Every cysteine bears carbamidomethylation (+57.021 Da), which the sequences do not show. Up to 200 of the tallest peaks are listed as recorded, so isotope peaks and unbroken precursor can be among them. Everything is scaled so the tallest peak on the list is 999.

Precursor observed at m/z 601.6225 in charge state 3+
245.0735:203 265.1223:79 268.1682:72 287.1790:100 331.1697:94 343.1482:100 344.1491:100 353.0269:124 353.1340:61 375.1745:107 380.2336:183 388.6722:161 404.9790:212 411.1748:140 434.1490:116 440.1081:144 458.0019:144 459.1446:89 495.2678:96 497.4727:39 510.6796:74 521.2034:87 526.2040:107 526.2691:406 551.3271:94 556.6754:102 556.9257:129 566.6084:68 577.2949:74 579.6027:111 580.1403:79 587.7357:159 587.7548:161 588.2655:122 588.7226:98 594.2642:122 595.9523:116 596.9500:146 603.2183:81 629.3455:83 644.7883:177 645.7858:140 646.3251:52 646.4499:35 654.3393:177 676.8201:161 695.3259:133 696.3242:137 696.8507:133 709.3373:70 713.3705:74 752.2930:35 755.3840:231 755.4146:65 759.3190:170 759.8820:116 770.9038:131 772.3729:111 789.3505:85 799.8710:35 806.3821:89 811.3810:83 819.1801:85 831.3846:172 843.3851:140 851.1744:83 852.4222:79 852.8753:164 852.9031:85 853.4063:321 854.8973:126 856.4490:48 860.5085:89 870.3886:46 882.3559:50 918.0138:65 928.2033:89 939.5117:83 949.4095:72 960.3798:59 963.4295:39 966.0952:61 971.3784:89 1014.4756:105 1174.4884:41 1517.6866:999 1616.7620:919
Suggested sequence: VSVETICCVTQHDVR
P(correct): 99%
PTMs: only the fixed ones; Elemental formula: C73H123N23O26S2; Calculated mass: 1801.8451 Da; Share of listed intensity explained: 32%; Bonds covered: 8 of 14; From protein: Outer membrane protein (CCNA_01346, A0A0H3C6A2); Species: Caulobacter vibrioides; Stretches of unproven order: V1-S2, E4-I6, H12-R15
Annotation:
526.2691 y4+
654.3393 y5+
755.3840 y6+
1014.4756 y8+
1174.4884 y9+
587.7548 y9++
1517.6866 y12+
1616.7620 y13+
629.3455 b6+
949.4095 b8+
799.8710 y13-H2O++
843.3851 y14-H2O++
268.1682 b3-H2O+
595.9523 parent-NH3+++
434.1490 internal ICC

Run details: The sample was prepared from Caulobacter vibrioides NA1000. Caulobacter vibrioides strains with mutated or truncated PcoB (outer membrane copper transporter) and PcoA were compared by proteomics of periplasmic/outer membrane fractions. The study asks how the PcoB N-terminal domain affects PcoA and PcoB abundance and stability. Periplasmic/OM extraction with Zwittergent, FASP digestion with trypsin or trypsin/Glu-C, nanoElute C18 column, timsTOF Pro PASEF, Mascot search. Experimental condition: strain: NA1000; medium: PYE. Proteins were cut into peptides with trypsin. These spectra were measured on timsTOF Pro.